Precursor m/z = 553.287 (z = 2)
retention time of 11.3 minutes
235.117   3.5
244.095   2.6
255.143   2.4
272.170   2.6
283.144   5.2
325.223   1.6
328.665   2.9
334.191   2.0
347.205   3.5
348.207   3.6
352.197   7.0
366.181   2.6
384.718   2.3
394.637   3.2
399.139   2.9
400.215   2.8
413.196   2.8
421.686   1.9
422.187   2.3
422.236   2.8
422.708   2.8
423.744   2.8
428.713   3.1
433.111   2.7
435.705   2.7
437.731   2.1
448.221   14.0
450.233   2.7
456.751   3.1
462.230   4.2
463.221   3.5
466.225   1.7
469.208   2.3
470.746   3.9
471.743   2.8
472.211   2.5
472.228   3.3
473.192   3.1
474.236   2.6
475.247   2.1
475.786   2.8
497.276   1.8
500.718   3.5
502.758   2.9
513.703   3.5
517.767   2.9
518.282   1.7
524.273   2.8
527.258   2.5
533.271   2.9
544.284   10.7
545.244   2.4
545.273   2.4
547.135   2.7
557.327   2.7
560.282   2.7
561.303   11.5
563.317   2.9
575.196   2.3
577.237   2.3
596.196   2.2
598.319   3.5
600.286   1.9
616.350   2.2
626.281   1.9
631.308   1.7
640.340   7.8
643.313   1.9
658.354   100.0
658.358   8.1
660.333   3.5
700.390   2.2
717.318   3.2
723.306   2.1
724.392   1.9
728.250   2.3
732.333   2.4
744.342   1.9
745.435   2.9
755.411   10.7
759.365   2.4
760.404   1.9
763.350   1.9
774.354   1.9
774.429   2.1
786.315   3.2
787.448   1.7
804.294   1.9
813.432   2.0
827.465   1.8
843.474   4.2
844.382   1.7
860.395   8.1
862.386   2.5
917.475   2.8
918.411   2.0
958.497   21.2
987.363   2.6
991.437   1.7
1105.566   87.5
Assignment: FDGKPVDTAR - 0.99
Elemental formula: C48H76N14O16
Calculated mass: 1104.5564 Da
Cleavages seen: 7 of 9
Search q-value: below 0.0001
Organism: Brucella abortus
Precursor neutral mass: 1104.559 Da
Stretches of unproven order: G3-K4, T8-A9
Assigned peaks:
| m/z | ion |
|---|---|
| 325.223 | int. KPV |
| 347.205 | y(3) |
| 384.718 | y(7)-H2O++ |
| 422.236 | y(8)++ |
| 448.221 | b(4) |
| 462.230 | y(4) |
| 466.225 | b(9)++ |
| 470.746 | y(9)-H2O++ |
| 527.258 | b(5)-H2O |
| 544.284 | prec-H2O++ |
| 545.273 | b(5) |
| 561.303 | y(5) |
| 640.340 | y(6)-H2O |
| 658.354 | y(6) |
| 759.365 | b(7) |
| 843.474 | y(8) |
| 958.497 | y(9) |
| 1105.566 | prec |

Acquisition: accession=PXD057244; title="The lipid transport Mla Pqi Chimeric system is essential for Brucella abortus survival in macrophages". The sample is from Brucella abortus. Experimental condition: material: cell lysate; extract: Strep-tag affinity pull-down of MpcA (MagStrep XT beads). Digestion: trypsin. Tandem mass spectra were obtained on timsTOF Pro.